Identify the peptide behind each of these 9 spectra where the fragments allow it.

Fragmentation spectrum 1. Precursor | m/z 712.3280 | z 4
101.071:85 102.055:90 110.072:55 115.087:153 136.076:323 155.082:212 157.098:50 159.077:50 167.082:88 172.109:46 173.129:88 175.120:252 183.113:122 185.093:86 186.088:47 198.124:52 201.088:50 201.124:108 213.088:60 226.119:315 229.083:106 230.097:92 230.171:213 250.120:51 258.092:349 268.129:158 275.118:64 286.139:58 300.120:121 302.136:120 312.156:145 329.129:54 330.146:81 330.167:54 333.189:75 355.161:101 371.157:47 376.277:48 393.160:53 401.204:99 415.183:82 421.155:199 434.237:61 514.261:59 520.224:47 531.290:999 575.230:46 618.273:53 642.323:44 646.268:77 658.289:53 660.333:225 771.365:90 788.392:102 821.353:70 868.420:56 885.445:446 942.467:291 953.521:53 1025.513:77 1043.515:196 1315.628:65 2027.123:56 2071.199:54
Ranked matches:
1. VTEAPC(+57.02)YPGAPSTEASGQTGPQEPTSAR, probability 99%
Assignments: imm Q (101.071), imm E (102.055), imm Y (136.076), int PG (155.082), int PS-28 (157.098), int AS (159.077), int PS-18 (167.082), a2 (173.129), y1 (175.120), b2-18 (183.113), int PS (185.093), int GQ (186.088), int PQ-28 (198.124), int EA (201.088), b2 (201.124), int PQ (226.119), int PC(+57.02)-28 (230.097), int PC(+57.02) (258.092), int PST-18 (268.129), int PST (286.139), int TEA (302.136), b3-18 (312.156), int APC(+57.02) (329.129), b3 (330.167), y3 (333.189), int PQE (355.161), b4 (401.204), int PSTE (415.183), int PC(+57.02)Y (421.155), y4 (434.237), y5-17 (514.261), y5 (531.290), int PC(+57.02)YPG (575.230), y6-18 (642.323), int PC(+57.02)YPGA (646.268), b6 (658.289), y6 (660.333), y7-17 (771.365), y7 (788.392), b7 (821.353), y8-17 (868.420), y8 (885.445), y9 (942.467), y10-18 (1025.513), y10 (1043.515), y13 (1315.628)

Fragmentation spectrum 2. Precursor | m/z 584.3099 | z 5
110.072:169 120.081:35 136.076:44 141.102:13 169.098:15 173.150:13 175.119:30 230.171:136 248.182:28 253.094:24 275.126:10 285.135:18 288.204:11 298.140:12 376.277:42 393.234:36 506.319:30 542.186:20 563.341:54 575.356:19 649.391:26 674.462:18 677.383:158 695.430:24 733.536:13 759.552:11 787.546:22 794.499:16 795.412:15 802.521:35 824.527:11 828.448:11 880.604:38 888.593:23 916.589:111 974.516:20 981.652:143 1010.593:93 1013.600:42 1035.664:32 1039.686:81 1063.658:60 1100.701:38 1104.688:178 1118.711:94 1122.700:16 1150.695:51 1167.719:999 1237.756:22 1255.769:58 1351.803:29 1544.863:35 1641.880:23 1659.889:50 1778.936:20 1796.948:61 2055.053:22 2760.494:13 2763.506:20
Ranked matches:
1. (+229.16)-YLGNPAEFHDSSDHHTFK(+229.16)K(+229.16), probability 99%
Assignments: imm H (110.072), imm F (120.081), imm Y (136.076), tag ion (230.171), int PAE (298.140), y1 (376.277), b1 (393.234), b2 (506.319), b3 (563.341), a4 (649.391), b4 (677.383), y2 (733.536), b6-17 (828.448), y3 (880.604), b7 (974.516), y4 (981.652), y5-18 (1100.701), y5 (1118.711), y6-18 (1237.756), y6 (1255.769), y9 (1544.863), y10-18 (1641.880), y10 (1659.889), y11-18 (1778.936), y11 (1796.948), y13-18 (2055.053)

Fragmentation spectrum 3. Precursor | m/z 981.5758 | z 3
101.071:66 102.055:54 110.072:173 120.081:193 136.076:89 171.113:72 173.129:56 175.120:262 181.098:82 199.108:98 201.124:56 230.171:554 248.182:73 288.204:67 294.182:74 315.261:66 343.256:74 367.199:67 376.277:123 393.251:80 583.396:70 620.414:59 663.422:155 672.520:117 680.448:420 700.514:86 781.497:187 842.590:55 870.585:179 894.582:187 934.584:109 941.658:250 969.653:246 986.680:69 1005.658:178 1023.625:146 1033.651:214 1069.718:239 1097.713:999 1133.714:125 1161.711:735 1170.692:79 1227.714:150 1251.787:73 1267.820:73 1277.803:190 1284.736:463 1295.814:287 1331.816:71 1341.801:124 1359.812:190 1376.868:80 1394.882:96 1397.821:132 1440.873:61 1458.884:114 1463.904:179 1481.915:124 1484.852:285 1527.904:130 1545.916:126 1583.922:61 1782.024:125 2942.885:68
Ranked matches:
1. (+229.16)-LK(+229.16)M(+15.99)SVQPTVSLGGFEITPPVVLR, probability 99%
Assignments: imm Q (101.071), imm E (102.055), imm F (120.081), int LG (171.113), int TV-28 (173.129), y1 (175.120), int PT-18 (181.098), int PT (199.108), int TV (201.124), tag ion (230.171), y2 (288.204), int PPV (294.182), a1 (315.261), b1 (343.256), int PPVV (393.251), y5 (583.396), y6-17 (663.422), a2 (672.520), y6 (680.448), b2 (700.514), y7 (781.497), b4-64 (870.585), y8 (894.582), b4 (934.584), b5-64 (969.653), a5 (1005.658), y9 (1023.625), b5 (1033.651), b6-64 (1097.713), a6 (1133.714), b6 (1161.711), y10 (1170.692), y11 (1227.714), y12 (1284.736), b8-64 (1295.814), a8 (1331.816), b8-18 (1341.801), b8 (1359.812), b9-64 (1394.882), y13 (1397.821), b9-18 (1440.873), b9 (1458.884), b10-64 (1481.915), y14 (1484.852), b10-18 (1527.904), b10 (1545.916), y15 (1583.922), y17 (1782.024)

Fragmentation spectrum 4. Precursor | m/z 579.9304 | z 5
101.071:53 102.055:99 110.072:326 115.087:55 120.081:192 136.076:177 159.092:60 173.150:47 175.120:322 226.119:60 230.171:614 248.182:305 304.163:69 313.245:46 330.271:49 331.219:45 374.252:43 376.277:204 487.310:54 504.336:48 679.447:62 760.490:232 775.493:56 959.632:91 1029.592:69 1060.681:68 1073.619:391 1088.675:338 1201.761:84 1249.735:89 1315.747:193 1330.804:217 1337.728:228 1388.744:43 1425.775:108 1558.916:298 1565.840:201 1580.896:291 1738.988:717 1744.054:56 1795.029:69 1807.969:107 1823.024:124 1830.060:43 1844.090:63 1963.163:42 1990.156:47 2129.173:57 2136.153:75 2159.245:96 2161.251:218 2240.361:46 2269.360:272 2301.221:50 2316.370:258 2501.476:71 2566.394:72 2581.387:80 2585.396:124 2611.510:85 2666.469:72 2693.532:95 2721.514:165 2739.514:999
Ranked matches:
1. (+229.16)-TLTGK(+229.16)EIEIDIEPTDK(+229.16)VER with a sodium ion in place of a proton (+21.982 Da); the site is not settled, probability 90%
Assignments: imm E (102.055), y1 (175.120), tag ion (230.171), y2 (304.163), b1 (331.219), y4 (760.490), b5 (959.632), a6 (1060.681), y7 (1073.619), b6 (1088.675), b7 (1201.761), y9 (1315.747), b8 (1330.804), y11 (1565.840), b10 (1580.896), a12 (1795.029), y13 (1807.969), b12 (1823.024), b15 (2136.153), a18 (2693.532), b18 (2721.514)

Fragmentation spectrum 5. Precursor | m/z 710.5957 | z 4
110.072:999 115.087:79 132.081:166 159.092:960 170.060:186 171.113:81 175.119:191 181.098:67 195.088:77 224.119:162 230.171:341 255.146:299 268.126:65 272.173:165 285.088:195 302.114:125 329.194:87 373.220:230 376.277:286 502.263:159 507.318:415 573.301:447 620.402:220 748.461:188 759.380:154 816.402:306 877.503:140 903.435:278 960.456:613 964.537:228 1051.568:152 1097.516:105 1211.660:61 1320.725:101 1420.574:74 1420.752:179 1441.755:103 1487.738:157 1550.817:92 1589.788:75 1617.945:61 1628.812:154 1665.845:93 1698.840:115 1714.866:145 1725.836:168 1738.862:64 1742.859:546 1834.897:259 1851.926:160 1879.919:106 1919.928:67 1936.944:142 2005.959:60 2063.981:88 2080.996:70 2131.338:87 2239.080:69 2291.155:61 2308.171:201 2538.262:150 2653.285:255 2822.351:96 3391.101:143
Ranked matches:
1. WDETPK(+229.16)TERDTPGHGSGWAETPR, probability 99%
Assignments: imm H (110.072), imm W (159.092), y1 (175.119), int GH (195.088), tag ion (230.171), y2-17 (255.146), y2 (272.173), b2 (302.114), y3 (373.220), y4 (502.263), y5 (573.301), y6 (759.380), y7 (816.402), y8 (903.435), y9 (960.456), y10 (1097.516), b10 (1487.738), a13 (1714.866), b13-17 (1725.836), b13 (1742.859), a14 (1851.926), b14 (1879.919), b15-17 (1919.928), b15 (1936.944), b16-18 (2005.959), b17-17 (2063.981), b17 (2080.996), y19-17 (2291.155), y19 (2308.171), y21 (2538.262), y22 (2653.285)

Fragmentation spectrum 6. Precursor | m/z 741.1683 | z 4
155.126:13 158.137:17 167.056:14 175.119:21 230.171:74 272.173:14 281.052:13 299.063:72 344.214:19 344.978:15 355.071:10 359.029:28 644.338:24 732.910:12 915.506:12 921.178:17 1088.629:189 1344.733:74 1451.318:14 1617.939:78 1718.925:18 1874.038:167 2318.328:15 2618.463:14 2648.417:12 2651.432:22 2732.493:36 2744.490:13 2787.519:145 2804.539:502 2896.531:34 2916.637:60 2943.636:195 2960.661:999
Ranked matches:
1. (+229.16)-NAQK(+229.16)SNQN(+0.98)GK(+229.16)DSK(+229.16)PSSTPR, probability 85%
Assignments: y1 (175.119), tag ion (230.171), y2 (272.173), b1 (344.214), y6 (644.338), y8 (1088.629), b8 (1344.733), y11 (1617.939), b11 (1874.038), b13 (2318.328), y18 (2618.463)

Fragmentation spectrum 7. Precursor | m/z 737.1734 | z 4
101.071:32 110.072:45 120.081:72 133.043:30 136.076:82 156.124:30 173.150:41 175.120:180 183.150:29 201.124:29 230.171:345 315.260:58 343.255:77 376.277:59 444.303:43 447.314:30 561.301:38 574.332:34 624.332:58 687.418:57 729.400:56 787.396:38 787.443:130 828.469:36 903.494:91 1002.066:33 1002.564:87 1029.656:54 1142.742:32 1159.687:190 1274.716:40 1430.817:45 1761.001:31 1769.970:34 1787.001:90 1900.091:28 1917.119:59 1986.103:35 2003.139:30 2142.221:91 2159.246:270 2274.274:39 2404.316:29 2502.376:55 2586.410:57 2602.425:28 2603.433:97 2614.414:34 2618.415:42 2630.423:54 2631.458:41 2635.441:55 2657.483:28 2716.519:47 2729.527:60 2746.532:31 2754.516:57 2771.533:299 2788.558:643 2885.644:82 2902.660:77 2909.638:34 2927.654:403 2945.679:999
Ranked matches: unidentified

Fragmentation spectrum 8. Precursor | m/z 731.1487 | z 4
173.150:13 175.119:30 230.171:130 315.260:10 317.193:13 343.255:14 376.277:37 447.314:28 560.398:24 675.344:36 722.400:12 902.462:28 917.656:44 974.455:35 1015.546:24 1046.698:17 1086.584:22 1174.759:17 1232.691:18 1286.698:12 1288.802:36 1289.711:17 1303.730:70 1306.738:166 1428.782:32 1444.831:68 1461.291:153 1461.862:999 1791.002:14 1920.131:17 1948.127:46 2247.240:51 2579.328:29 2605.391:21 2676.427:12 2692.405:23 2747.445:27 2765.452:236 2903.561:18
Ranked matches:
1. (+229.16)-LSWGK(+229.16)GSSGGSGAK(+229.16)PSDAASEAAR, probability 80%
Assignments: y1 (175.119), tag ion (230.171), a1 (315.260), y3 (317.193), b1 (343.255), y7 (675.344), y10 (974.455), parent(2+) (1461.291), a14 (1920.131), b14 (1948.127), b17 (2247.240), y23 (2579.328), b21 (2605.391), b22 (2676.427), b23 (2747.445)

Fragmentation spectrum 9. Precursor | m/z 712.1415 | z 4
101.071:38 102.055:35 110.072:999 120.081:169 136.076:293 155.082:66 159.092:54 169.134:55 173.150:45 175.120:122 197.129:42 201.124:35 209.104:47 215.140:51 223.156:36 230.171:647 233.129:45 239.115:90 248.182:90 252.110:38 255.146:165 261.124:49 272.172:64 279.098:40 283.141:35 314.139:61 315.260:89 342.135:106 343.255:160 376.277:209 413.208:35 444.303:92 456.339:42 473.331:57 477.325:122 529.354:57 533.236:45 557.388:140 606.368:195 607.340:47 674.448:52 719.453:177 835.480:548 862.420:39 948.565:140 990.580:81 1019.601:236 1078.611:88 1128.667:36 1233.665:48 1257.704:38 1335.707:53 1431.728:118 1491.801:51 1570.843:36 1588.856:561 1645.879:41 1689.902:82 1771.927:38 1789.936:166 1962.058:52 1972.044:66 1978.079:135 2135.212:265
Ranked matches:
1. (+229.16)-LTLYDIAHTPGVAADLSHIETK(+229.16) + a sodium ion in place of a proton (+21.982 Da) (site open), probability 90%
Assignments: imm E (102.055), imm H (110.072), imm Y (136.076), int PG (155.082), int TL-18 (197.129), int LS (201.124), int AH (209.104), int TL (215.140), tag ion (230.171), int HT (239.115), int YD (279.098), a1 (315.260), b1 (343.255), y1 (376.277), b2 (444.303), y2 (477.325), int PGVAAD(+21.98) (533.236), b3 (557.388), y3 (606.368), y4 (719.453), b5 (835.480), b6 (948.565), b7 (1019.601), b9 (1257.704), y10 (1335.707), y12 (1491.801), y13-18 (1570.843), y13 (1588.856), y14 (1689.902), b15-18 (1771.927), b15 (1789.936), b17-18 (1972.044)

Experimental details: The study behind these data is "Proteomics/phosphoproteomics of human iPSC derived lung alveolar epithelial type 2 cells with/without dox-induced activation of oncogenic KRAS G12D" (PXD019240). Organism: Homo sapiens. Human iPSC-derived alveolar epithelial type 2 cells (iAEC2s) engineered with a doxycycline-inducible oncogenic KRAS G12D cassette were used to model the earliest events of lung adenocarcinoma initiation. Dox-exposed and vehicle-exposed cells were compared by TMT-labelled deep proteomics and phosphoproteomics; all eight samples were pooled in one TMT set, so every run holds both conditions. The digestion used trypsin. Recorded on Q Exactive HF-X. Charge deconvolution was applied to those fragments whose charge was readable.